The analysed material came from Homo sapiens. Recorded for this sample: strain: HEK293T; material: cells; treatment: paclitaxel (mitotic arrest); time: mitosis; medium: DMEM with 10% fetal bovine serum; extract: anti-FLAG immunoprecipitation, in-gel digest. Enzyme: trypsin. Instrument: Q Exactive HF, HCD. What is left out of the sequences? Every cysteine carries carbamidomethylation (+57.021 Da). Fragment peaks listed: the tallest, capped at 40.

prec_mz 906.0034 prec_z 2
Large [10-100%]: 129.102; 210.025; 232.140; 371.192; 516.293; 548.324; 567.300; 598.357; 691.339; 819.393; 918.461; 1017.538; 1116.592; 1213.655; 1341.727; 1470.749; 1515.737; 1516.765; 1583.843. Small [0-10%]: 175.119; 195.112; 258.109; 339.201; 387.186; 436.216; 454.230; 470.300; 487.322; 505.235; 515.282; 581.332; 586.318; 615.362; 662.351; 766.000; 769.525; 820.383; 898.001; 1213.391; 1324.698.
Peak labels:
175.119 → y(1) +R
232.140 → y(2) +G
505.235 → y(5) +GTD
691.339 → y(7) +SV
819.393 → y(8) +Q
918.461 → y(9) +V
1017.538 → y(10) +V
1116.592 → y(11) +V
1213.655 → y(12) +P
1341.727 → y(13) +Q
1470.749 → y(14) +E
1583.843 → y(15) +L
470.300 → b(4)
598.357 → b(5) +Q
1324.698 → y(13)-NH3
662.351 → y(13)-H2O++
581.332 → b(5)-NH3
258.109 → internal EQ
371.192 → internal LEQ
454.230 → internal EQPV
Best hit: KVLEQPVVVQSVGTDGR [very high, 99%]
PTMs: none; Mass error: -1.4 ppm; Backbone bonds with an ion: 12 of 16; Protein's organism: Homo sapiens